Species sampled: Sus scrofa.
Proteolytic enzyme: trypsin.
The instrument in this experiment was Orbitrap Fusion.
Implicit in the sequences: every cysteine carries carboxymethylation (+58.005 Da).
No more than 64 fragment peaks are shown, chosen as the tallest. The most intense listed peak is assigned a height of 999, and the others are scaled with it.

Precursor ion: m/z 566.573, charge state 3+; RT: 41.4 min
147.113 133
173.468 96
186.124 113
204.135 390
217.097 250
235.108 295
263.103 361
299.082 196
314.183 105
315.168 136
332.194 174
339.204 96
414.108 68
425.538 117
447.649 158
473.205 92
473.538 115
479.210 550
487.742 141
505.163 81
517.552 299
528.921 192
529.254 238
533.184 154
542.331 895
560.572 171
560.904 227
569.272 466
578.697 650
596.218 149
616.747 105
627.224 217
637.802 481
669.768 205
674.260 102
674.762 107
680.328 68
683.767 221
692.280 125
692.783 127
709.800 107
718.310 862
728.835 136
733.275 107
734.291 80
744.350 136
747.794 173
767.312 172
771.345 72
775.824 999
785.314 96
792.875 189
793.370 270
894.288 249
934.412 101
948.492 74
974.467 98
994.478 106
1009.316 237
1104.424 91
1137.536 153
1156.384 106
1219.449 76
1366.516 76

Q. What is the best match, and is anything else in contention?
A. FDCHYCRDPLQGK 99%

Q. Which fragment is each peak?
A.
147.11	y1
204.14	y2
332.19	y3
542.33	y5
974.47	y8
487.74	y8 2+
1137.54	y9
569.27	y9 2+
637.80	y10 2+
425.54	y10 3+
718.31	y11 2+
479.21	y11 3+
775.82	y12 2+
517.55	y12 3+
263.10	b2
1156.38	b8
578.70	b8 2+
627.22	b9 2+
1366.52	b10
683.77	b10 2+
747.79	b11 2+
186.12	y2-H2O
314.18	y3-H2O
315.17	y3-NH3
709.80	y11-NH3 2+
674.76	b10-H2O 2+
235.11	a2
560.57	prec-H2O 3+
560.90	prec-NH3 3+
299.08	internal CH
339.20	internal PLQ
414.11	internal DCH
596.22	internal YCRD